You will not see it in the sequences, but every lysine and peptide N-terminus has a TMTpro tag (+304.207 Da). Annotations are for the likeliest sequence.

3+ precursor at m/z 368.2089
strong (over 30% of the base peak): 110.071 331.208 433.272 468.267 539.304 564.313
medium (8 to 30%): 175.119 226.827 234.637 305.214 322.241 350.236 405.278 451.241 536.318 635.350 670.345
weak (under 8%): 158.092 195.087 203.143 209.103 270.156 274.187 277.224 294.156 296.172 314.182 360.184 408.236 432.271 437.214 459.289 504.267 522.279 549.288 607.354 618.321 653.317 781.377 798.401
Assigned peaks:
175.119  y1 +R
274.187  y2 +V
331.208  y3 +G
468.267  y4 +H
234.637  y4 2+
539.304  y5 +A
270.156  y5 2+
670.345  y6 +M
433.272  b1 +Q
564.313  b2 +M
635.350  b3 +A
158.092  y1-NH3
314.182  y3-NH3
451.241  y4-NH3
522.279  y5-NH3
653.317  y6-NH3
618.321  b3-NH3
405.278  a1
536.318  a2
607.354  a3
195.087  int(HG)
209.103  int(AH)
294.156  int(HGV)
110.071  imm H
305.214  cleaved tag
Suggested sequence: QMAHGVR
How sure: 0.99
Mods: only the fixed ones | Molecular formula: C40[13C]7H80N14[15N]2O12S | Precursor mass error: +1.0 ppm | Share of listed intensity explained: 84% | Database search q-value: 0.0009 | From protein: CinA-like protein (che, Q6MQF8) | Protein positions: 83-89 | Taxon: Bdellovibrio bacteriovorus | Order taken from the database: none

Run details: Organism: Bdellovibrio bacteriovorus HD100. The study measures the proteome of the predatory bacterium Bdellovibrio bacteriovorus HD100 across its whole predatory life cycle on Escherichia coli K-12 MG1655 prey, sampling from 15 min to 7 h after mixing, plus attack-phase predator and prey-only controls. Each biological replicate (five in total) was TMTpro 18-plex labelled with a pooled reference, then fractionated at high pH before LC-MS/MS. Sample details: strain: HD100 and K-12 MG1655; material: cell pellet; genotype: wild type; medium: Ca/HEPES buffer. The sample was digested using trypsin. The mass spectrometer used for acquisition was Orbitrap Fusion Lumos.